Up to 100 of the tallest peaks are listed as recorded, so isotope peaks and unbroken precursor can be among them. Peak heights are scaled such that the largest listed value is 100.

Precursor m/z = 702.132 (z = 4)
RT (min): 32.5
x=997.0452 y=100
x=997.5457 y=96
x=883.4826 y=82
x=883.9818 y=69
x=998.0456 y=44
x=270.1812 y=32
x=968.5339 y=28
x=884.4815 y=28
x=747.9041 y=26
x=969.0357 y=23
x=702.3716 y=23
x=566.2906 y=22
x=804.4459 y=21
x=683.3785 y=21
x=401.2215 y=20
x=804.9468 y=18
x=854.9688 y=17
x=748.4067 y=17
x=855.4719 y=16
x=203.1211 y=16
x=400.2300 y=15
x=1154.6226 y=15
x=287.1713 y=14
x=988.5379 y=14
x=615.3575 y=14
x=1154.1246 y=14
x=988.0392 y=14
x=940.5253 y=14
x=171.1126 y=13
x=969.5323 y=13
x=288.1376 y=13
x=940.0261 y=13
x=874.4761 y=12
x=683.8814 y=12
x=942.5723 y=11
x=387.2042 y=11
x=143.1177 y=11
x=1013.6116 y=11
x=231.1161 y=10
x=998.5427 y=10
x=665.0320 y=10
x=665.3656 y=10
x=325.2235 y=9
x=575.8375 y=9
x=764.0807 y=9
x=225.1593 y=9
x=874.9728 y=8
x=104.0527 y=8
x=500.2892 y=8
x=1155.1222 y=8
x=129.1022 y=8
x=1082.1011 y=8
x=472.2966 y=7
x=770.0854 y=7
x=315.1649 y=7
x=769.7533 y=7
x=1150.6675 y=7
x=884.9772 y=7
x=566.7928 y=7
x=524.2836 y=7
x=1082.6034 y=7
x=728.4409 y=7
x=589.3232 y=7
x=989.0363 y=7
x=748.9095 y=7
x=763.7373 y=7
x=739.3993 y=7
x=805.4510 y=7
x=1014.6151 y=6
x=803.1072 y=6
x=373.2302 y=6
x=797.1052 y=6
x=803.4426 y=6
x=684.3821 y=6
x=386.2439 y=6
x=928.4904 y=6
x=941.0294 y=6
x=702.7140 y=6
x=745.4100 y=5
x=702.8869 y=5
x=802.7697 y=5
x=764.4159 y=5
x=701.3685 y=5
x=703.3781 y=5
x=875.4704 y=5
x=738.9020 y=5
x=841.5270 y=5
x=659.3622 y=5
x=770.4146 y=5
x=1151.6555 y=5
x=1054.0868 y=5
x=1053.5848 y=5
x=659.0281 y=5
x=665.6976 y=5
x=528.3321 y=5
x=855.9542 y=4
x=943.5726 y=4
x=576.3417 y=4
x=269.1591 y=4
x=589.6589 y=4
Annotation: no assignments
Possible sequences: unassigned
Observed mass: 2804.499 Da

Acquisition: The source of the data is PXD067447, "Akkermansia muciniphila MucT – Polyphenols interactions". Sample species: Akkermansia muciniphila ATCC BAA-835. Sample conditions: strain: MucT (ATCC BAA-835); material: cells; medium: basal medium; treatment: vehicle control; time: 21 h. enzyme=trypsin. Acquisition details: instrument Orbitrap Exploris 480, fragmentation HCD.